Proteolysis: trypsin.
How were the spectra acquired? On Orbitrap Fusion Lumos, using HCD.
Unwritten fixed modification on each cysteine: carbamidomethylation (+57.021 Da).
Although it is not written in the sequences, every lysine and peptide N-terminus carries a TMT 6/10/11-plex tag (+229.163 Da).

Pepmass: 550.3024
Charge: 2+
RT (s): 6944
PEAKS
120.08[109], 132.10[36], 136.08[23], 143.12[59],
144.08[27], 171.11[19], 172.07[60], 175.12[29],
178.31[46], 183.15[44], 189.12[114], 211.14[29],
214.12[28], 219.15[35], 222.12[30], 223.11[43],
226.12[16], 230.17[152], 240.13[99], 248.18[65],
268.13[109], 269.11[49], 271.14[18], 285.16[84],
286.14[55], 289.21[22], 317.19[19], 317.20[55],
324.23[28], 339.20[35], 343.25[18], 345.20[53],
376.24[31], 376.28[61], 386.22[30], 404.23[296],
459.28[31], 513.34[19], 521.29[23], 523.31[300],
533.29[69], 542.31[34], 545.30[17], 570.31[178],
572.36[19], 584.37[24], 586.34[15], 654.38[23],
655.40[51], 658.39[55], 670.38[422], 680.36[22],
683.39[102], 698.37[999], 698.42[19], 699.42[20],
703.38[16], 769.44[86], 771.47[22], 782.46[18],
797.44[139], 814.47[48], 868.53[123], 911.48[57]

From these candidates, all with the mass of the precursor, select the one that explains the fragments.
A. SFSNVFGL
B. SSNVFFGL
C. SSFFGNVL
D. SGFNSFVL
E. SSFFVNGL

E, sequence SSFFVNGL. The b and y ion matches total 4 for A, 5 for B, 4 for C, 3 for D and 7 for E.

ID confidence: 99%
Annotated peaks:
ion	m/z
b4	698.37
a4	670.38
a3	523.31
b2	404.23
intact tag	230.17
b5	797.44
y2	189.12
Imm-F	120.08
a5	769.44
y3-H2O	285.16
b3-H2O	533.29
int. NG	172.07
b6	911.48
y3-NH3	286.14
b1	317.20
y1	132.10
a2	376.24
b2-H2O	386.22
int. VN	214.12
int. NG-CO	144.08
b4-H2O	680.36
a1	289.21
y2-H2O	171.11
int. VNG	271.14